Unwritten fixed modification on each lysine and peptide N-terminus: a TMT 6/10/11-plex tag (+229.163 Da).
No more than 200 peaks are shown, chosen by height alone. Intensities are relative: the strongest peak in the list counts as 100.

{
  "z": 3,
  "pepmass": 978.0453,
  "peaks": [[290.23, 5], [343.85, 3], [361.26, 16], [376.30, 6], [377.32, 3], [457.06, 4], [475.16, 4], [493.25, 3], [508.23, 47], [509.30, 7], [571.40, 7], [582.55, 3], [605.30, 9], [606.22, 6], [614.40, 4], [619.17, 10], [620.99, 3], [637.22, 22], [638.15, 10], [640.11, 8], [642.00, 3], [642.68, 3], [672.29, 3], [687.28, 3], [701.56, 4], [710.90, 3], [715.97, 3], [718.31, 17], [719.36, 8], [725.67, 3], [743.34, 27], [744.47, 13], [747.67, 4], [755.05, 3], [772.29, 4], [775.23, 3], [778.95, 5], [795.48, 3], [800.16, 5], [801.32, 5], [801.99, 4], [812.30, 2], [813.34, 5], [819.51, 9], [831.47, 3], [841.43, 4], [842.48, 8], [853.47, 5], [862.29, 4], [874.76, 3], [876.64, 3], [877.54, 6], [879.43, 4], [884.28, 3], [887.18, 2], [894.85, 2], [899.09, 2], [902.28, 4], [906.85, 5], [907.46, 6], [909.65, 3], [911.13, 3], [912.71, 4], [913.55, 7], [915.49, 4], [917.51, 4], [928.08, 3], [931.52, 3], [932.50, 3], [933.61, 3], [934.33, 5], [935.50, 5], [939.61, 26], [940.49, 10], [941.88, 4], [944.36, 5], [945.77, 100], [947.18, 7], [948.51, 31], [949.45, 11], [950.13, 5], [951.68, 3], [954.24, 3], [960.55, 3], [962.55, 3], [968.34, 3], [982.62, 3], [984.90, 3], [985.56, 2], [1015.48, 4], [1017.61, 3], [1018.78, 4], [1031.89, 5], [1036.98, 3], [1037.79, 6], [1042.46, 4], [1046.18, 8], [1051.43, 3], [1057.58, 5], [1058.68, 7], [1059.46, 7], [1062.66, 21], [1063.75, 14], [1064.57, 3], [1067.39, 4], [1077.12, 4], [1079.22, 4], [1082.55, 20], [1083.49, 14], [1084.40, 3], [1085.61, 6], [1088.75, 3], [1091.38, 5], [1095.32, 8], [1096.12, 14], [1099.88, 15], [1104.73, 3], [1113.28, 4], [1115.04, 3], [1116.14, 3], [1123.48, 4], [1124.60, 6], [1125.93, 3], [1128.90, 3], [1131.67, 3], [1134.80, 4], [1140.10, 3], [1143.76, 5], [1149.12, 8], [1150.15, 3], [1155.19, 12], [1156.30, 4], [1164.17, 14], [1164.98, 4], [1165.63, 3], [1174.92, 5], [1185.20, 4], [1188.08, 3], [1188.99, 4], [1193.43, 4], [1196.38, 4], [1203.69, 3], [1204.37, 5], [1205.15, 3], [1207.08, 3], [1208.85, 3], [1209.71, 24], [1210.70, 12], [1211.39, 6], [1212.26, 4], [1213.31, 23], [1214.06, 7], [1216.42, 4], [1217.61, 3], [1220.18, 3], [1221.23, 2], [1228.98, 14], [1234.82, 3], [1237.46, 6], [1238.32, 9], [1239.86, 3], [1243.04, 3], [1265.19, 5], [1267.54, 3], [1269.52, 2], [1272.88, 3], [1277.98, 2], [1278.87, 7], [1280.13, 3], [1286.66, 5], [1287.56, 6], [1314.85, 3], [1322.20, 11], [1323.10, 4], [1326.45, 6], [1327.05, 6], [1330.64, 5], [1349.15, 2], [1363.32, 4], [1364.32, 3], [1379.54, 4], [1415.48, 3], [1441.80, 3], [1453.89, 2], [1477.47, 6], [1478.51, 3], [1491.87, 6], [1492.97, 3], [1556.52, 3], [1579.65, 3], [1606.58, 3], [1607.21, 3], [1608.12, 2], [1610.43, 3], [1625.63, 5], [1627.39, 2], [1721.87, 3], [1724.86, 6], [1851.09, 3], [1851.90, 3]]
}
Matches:
- INNFTENFS[+79.9663]DDDES[+79.9663]DYEFADR | probable
- INNFTENFS[+79.9663]DDDESDY[+79.9663]EFADR | outside chance
Precursor error: +4.8 ppm
Explained intensity: 39%
Annotation (first sequence):
290.23,y2
361.26,y3
508.23,y4
509.30,y4 M+1
571.40,b3
605.30,b8++
619.17,y5-H2O
637.22,y5
638.15,y5 M+1
718.31,b4
719.36,b4 M+1
819.51,b5
915.49,y7
945.77,parent-H3PO4+++
948.51,b6
949.45,b6 M+1
1062.66,b7
1063.75,b7 M+1
1082.55,y8
1083.49,y8 M+1
1164.17,b17-H3PO4++
1209.71,b8
1210.70,b8 M+1
1211.39,y9
1212.26,y9 M+1
1213.31,b17++
1238.32,y19++
1322.20,b19++
1326.45,y10
1556.52,y12
1721.87,b12

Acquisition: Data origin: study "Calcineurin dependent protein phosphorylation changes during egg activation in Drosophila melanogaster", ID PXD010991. The sample was taken from Drosophila melanogaster. Digestion protease: trypsin. Spectrometer: Orbitrap Fusion. Fragments were measured at unit resolution, so match them within 0.5 m/z.